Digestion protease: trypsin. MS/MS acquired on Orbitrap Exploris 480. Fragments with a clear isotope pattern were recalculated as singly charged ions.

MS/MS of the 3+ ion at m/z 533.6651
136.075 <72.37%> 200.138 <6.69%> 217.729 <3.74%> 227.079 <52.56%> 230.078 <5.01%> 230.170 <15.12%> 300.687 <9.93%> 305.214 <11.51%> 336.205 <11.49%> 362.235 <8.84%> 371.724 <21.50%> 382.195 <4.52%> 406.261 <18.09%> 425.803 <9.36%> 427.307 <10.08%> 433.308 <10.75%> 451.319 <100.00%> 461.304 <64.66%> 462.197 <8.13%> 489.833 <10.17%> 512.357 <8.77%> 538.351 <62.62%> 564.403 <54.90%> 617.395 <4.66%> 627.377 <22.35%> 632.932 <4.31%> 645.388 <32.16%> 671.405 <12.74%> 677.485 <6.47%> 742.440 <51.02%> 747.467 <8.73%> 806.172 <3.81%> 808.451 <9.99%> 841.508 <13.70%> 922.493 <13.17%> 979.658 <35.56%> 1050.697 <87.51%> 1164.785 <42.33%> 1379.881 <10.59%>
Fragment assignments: 451.319 y1; 564.403 y2; 677.485 y3; 362.235 b1; 461.304 b2; 645.388 b4; 808.451 b5; 922.493 b6; 627.377 b4-H2O; 433.308 a2; 617.395 a4; 462.197 internal-PSYN; 136.075 imm(Y); 305.214 cleaved tag
Proposed sequence: [TMTpro]-GVPSYNLLK[TMTpro]
Confidence: 0.99
Formula: C62[13C]14H125N13[15N]4O19
Calculated mass: 1597.9689 Da
Error: +2.9 ppm
Intensity explained: 45%
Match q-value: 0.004